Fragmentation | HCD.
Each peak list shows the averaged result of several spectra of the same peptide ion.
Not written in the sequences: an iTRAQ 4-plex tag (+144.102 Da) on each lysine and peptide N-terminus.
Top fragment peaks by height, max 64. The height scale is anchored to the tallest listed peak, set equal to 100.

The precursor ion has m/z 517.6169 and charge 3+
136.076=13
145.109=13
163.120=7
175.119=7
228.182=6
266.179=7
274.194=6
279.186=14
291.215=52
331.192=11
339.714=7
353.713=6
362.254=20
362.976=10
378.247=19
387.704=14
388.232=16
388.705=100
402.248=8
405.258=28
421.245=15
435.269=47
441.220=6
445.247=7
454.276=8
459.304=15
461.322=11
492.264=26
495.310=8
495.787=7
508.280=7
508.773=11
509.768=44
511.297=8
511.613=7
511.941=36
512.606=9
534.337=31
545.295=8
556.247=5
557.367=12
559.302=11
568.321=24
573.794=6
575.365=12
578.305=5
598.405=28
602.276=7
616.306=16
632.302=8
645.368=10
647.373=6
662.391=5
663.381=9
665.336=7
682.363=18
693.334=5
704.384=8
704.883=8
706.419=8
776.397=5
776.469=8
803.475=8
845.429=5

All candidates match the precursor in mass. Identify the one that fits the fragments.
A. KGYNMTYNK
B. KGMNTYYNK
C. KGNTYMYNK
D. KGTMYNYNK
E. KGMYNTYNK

Answer: D

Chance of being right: 99%
Fragment assignments: 291.215 y_1, 405.258 y_2, 568.321 y_3, 682.363 y_4, 845.429 y_5, 706.419 b_4, 353.713 b_4^2, 492.264 b_6^2, 573.794 b_7^2, 388.232 y_2-17, 665.336 y_4-17, 557.367 b_3-18, 279.186 b_3-18^2, 511.613 parent-18^3, 511.941 parent-17^3, 136.076 imm(Y), 145.109 whole tag